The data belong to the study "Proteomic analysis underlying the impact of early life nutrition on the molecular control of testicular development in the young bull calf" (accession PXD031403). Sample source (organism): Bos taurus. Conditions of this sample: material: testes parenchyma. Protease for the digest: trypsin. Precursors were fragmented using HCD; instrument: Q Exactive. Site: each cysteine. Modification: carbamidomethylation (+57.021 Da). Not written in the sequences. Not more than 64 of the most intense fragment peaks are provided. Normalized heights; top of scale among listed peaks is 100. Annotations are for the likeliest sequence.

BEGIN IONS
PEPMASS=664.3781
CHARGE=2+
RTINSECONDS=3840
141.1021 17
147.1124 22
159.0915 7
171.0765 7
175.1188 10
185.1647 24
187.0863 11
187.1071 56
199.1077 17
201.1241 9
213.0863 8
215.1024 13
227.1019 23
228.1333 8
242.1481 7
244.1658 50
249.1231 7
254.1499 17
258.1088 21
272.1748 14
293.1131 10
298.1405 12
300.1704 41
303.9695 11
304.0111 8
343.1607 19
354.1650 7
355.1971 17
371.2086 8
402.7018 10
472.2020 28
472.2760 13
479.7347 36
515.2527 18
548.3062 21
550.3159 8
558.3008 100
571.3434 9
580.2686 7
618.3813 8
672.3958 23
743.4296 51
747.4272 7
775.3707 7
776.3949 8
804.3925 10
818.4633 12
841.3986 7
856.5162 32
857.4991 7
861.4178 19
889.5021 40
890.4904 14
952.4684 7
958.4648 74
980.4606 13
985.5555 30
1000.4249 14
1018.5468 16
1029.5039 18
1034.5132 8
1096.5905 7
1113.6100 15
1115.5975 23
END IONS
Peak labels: 147.1124: y1, 618.3813: y6, 747.4272: y7, 818.4633: y8, 889.5021: y9, 1018.5468: y10, 1115.5975: y11, 558.3008: y11^2+, 185.1647: a2, 298.1405: int PEA
Match: LVPEAAEITASVK - 0.99
Mods: none
Calculated monoisotopic mass: 1326.7395 Da
Mass error: +1.6 ppm
Protein: RUN and FYVE domain containing 3 (RUFY3, A0AAA9SSG8)
Residues: 197-209
Observed mass: 1326.742 Da
Stretches of unproven order: L1-V2, I8-V12
Looks chimeric with: DVQEIATVVEPK (2+, m/z 664.36): 215.1024: b2, 244.1658: y2, 343.1607: b3, 472.2020: b4, 472.2760: y4, 571.3434: y5, 672.3958: y6, 743.4296: y7, 856.5162: y8, 985.5555: y9, 1113.6100: y10